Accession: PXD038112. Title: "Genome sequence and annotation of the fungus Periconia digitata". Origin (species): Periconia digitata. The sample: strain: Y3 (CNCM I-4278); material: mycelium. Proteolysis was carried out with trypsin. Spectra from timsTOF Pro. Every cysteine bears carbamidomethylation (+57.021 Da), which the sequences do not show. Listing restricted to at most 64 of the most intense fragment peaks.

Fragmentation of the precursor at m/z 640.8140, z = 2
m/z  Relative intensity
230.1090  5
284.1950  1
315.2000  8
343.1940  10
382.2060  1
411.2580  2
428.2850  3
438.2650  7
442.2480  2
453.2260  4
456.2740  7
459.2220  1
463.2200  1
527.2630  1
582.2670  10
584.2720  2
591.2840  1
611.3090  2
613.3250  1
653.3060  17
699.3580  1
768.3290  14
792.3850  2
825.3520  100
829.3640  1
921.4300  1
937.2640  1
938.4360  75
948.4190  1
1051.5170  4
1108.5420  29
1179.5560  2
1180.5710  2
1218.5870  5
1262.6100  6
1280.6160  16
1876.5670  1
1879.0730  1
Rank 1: TAGLLGDAEFMR (0.99)
Mods: none
Calculated mass: 1279.6231 Da
Matched intensity: 90%
Backbone bonds with an ion: 9 of 11
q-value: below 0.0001
Organism: Periconia digitata
Measured neutral mass: 1279.613 Da
Order taken from the database: F10-R12
Labelled peaks:
825.3520	y7
938.4360	y8
1108.5420	y10
653.3060	y5
1280.6160	parent
768.3290	y6
343.1940	b4
582.2670	y4
315.2000	a4
438.2650	b5-H2O
456.2740	b5
230.1090	b3
1051.5170	y9
453.2260	y3
428.2850	a5
1179.5560	y11
284.1950	int GLL
699.3580	b8